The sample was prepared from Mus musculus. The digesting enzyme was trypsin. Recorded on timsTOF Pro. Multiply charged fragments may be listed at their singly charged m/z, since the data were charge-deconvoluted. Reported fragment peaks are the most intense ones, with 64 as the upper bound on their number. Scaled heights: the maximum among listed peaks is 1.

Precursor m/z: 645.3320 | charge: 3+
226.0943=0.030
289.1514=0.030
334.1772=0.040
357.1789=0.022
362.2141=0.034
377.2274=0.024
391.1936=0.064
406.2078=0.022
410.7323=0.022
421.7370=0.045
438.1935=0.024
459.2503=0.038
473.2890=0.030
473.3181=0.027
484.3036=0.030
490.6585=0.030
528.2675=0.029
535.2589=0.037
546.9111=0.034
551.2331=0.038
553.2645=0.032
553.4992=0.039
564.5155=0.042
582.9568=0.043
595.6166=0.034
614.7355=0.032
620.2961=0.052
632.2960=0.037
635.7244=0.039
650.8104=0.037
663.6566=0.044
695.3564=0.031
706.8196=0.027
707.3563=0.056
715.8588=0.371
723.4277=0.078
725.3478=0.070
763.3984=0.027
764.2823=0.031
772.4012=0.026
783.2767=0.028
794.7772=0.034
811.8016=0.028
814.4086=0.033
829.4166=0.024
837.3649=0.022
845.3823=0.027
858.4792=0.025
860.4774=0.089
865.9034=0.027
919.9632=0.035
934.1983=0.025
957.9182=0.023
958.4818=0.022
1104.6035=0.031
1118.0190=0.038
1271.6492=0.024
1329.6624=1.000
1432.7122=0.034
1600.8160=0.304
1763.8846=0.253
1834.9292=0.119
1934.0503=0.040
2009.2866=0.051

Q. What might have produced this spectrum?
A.
* VAYGITPENEHHLVAQR (0.99)

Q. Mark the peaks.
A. b3 (334.1772), y6(2+) (362.2141), b4 (391.1936), y4 (473.2890), y12-NH3(2+) (707.3563), y12(2+) (715.8588), y6 (723.4277), y13-H2O(2+) (763.3984), y13(2+) (772.4012), y7 (860.4774), y11 (1329.6624), y14 (1600.8160), y15 (1763.8846), y16 (1834.9292)

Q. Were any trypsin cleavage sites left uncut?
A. No, none.

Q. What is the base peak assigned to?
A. m/z 1329.6624 is identified as y11, representing the last 11 residues (PENEHHLVAQR), charge 1+.